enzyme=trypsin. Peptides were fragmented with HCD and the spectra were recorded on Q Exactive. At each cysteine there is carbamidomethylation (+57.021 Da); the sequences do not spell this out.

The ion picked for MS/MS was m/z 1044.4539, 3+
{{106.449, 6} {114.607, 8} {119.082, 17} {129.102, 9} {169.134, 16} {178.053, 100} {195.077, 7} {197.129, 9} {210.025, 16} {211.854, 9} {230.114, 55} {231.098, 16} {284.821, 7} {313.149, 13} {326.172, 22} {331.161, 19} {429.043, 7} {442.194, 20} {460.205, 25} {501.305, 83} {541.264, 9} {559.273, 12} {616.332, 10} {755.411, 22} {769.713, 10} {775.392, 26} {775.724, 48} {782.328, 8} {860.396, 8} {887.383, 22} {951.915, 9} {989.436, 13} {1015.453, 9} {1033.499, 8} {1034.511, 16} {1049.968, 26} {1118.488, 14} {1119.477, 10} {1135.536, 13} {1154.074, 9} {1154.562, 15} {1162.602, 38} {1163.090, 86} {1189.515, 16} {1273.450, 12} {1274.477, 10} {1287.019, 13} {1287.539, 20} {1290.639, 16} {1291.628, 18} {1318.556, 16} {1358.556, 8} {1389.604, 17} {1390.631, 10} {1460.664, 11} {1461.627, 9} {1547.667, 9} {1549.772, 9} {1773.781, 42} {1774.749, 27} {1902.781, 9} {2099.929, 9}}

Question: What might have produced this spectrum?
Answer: TQTEVGSGDGTPVEPESAAEAEEEDDPKEK
Assignment confidence: 90%
Also possible: -

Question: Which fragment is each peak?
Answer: 129.102 = y1-H2O, 230.114 = b2, 313.149 = b3-H2O, 326.172 = internal-PVE, 331.161 = b3, 442.194 = b4-H2O, 460.205 = b4, 501.305 = y4, 541.264 = b5-H2O, 559.273 = b5, 616.332 = y5, 860.396 = y7, 887.383 = y16 2+, 951.915 = y17 2+, 989.436 = y8, 1049.968 = y19 2+, 1118.488 = y9, 1189.515 = y10, 1318.556 = y11, 1389.604 = y12, 1460.664 = y13, 1547.667 = y14, 1773.781 = y16, 1902.781 = y17

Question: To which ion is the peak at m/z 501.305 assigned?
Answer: m/z 501.305 represents y4, namely the last 4 residues (PKEK), charge 1+.

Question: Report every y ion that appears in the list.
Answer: y4, y5, y7, y8, y9, y10, y11, y12, y13, y14, y16, y17 and y19.

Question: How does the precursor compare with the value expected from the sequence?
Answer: Calc. m/z 1044.4601, error -6.0 ppm.

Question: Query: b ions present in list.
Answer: b2, b3, b4 and b5.